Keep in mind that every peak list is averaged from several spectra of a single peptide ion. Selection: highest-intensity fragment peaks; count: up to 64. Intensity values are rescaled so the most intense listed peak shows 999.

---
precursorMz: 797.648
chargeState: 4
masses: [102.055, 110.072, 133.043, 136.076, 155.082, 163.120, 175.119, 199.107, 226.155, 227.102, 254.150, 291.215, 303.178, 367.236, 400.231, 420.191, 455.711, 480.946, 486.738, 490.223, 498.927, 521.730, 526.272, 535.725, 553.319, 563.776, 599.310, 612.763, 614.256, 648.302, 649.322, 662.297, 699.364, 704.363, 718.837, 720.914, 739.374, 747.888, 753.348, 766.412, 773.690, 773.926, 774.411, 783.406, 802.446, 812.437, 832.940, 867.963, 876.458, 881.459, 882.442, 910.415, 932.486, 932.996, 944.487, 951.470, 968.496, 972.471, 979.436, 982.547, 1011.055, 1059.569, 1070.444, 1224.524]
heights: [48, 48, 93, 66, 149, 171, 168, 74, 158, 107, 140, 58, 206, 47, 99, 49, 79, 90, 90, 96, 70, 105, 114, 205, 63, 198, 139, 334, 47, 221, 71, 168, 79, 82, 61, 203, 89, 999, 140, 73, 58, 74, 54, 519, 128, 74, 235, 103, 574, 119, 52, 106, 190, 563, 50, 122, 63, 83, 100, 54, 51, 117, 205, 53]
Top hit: [iTRAQ4plex]-RLS[Phospho]EEAC[Carbamidomethyl]PGVLSVAPTVTQPPGREEQR
Confidence: 0.99
Next best: nothing close
PTMs: an iTRAQ 4-plex tag on the N-terminus, phosphorylation on S3 and carbamidomethylation on C7
Elemental formula: C128[13C]3H220N40[15N]O47PS
Calculated monoisotopic mass: 3186.5615 Da
Explained intensity: 70%
Protein: A-kinase anchor protein 1, mitochondrial (Akap1, O08715)
Residues: 53-79
Taxon: Mus musculus
Assignments: 175.119 -> y_1, 303.178 -> y_2, 968.496 -> y_8, 599.310 -> y_10 2+, 699.364 -> y_12 2+, 747.888 -> y_13 2+, 498.927 -> y_13 3+, 783.406 -> y_14 2+, 832.940 -> y_15 2+, 876.458 -> y_16 2+, 932.996 -> y_17 2+, 982.547 -> y_18 2+, 1011.055 -> y_19 2+, 1059.569 -> y_20 2+, 420.191 -> b_5 2+, 910.415 -> b_6, 455.711 -> b_6 2+, 1070.444 -> b_7, 535.725 -> b_7 2+, 1224.524 -> b_9, 612.763 -> b_9 2+, 662.297 -> b_10 2+, 718.837 -> b_11 2+, 951.470 -> y_8-NH3, 739.374 -> y_13-NH3 2+, 812.437 -> b_6-H3PO4, 972.471 -> b_7-H3PO4, 486.738 -> b_7-H3PO4 2+, 563.776 -> b_9-H3PO4 2+, 753.348 -> b_12-H2O 2+, 155.082 -> int(PG), 199.107 -> int(PT), 254.150 -> int(PGV), 367.236 -> int(PGVL), 102.055 -> imm E, 133.043 -> imm C(cam)

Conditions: Organism: Mus musculus. Peptide fragmentation: HCD.